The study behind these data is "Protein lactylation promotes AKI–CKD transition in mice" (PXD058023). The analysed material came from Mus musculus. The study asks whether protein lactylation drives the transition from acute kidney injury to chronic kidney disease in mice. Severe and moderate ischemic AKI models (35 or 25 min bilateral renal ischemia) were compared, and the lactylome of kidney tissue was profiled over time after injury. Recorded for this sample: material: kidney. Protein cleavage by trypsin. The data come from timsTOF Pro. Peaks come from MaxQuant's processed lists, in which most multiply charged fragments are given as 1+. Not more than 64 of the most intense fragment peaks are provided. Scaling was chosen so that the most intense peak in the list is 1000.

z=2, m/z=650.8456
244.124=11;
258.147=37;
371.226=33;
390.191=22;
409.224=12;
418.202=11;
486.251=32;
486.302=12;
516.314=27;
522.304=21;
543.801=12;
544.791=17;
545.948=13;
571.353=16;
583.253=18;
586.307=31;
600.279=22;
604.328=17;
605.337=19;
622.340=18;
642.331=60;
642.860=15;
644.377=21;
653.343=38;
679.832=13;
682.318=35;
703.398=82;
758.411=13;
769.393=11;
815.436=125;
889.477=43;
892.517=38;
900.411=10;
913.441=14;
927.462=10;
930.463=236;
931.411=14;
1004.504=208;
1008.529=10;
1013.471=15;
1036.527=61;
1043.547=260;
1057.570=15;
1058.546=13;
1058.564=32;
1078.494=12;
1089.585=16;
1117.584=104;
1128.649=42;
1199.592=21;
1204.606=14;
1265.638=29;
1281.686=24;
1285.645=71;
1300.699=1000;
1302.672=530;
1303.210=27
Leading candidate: GK[Lactyl]LDGNQDLIR, 0.90
Monoisotopic mass: 1299.6783 Da; Backbone bonds with an ion: 9 of 10; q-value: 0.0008; Protein match: Isocitrate dehydrogenase [NADP], mitochondrial (Idh2, P54071); Residues: 383-393; Organism: Mus musculus; Neutral mass: 1299.677 Da; Order taken from the database: I10-R11
Ions assigned:
258.147  b2
371.226  b3
486.251  b4
516.314  y4
622.340  y10^2
642.331  precursor-NH3^2
644.377  y5
758.411  y6
815.436  y7
900.411  b8
913.441  y8-NH3
930.463  y8
1013.471  b9
1043.547  y9